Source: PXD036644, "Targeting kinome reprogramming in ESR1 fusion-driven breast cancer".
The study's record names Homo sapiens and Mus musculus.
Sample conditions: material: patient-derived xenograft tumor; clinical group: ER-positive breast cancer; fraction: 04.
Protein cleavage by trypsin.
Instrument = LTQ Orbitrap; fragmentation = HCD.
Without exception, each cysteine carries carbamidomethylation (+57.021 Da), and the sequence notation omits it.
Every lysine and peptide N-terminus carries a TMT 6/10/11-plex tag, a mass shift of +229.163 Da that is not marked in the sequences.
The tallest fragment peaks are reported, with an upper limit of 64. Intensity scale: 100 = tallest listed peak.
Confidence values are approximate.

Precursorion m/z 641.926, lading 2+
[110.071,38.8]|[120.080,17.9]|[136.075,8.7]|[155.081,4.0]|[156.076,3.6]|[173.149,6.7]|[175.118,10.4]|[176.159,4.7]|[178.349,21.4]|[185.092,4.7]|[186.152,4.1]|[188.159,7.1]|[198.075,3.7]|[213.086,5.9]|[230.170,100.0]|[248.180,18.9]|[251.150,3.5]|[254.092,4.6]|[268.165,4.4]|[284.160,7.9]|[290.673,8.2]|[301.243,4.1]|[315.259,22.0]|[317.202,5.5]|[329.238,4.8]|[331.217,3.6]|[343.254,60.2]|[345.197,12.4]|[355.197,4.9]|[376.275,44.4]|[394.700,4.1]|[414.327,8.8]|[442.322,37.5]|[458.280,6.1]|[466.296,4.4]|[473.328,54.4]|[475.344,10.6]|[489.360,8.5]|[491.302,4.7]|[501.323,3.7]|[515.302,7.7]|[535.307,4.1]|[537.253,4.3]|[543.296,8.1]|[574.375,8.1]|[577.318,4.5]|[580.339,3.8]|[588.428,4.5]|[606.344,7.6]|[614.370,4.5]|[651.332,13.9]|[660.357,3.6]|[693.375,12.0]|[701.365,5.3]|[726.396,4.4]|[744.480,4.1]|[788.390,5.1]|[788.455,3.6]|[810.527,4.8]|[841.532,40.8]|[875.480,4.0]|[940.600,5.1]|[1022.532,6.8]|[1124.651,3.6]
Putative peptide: LVPGLTPK [99%]
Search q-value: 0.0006 | Residues the ladder does not order: G4-L5
Fragment annotation: y(1) at 376.275, y(2) at 473.328, y(3) at 574.375, y(5) at 744.480, y(6) at 841.532, y(7) at 940.600, b(1) at 343.254, b(2) at 442.322, b(6) at 810.527, a(1) at 315.259, a(2) at 414.327, internal PGL at 268.165, tag ion at 230.170